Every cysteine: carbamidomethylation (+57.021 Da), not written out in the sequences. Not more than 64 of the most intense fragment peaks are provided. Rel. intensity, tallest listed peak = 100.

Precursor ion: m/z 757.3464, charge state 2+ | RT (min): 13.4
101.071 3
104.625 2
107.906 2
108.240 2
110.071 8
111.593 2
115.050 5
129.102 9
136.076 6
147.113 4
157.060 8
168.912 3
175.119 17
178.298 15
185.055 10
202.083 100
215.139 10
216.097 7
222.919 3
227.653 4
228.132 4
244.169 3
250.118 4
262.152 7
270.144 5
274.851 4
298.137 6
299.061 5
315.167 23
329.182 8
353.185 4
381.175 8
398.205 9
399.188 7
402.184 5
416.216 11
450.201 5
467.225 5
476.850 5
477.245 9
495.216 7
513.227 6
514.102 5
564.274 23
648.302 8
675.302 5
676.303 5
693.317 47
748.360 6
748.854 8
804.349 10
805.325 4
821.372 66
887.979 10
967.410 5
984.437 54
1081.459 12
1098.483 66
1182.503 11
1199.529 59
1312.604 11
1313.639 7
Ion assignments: y1 at 175.119 | y2 at 262.152 | y4 at 477.245 | y5 at 564.274 | y8 at 984.437 | y9 at 1098.483 | y10 at 1199.529 | y11 at 1312.604 | b2 at 202.083 | b3 at 315.167 | b4 at 416.216 | b6 at 693.317 | b7 at 821.372 | y7-H2O^2 at 402.184 | y8-NH3 at 967.410 | y9-NH3 at 1081.459 | y10-NH3 at 1182.503 | y11-NH3^2 at 648.302 | b2-NH3 at 185.055 | b3-NH3 at 298.137 | b4-H2O at 398.205 | b4-NH3 at 399.188 | b5-NH3 at 513.227 | b6-H2O at 675.302 | b6-NH3 at 676.303 | b7-NH3 at 804.349 | int LT at 215.139 | int TN at 216.097 | int NLT at 329.182 | imm. Q at 101.071 | imm. Y at 136.076
Best candidate: SNLTNYQESNTSR [99%]
Elemental formula: C60H96N20O26
Mass error: -1.5 ppm
Bonds covered: 10 of 12
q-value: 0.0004
Precursor neutral mass: 1512.678 Da

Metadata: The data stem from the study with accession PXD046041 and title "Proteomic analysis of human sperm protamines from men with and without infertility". Sample origin: Homo sapiens. The study assesses protamine isoforms and post-translational modifications in human sperm to find how they differ in infertile men with reduced sperm motility or low sperm count. Sperm from fertile normozoospermic men, infertile asthenozoospermic men and infertile oligoasthenoteratozoospermic men were analysed by top-down and bottom-up LC-MS. These bottom-up runs digest gel-isolated protamine bands with trypsin, chymotrypsin or elastase. Sample details: material: sperm; extract: acid-extracted protamines, gel bands of protamine 1 and 2. The protease used was trypsin. The spectra were recorded on Orbitrap Fusion Lumos.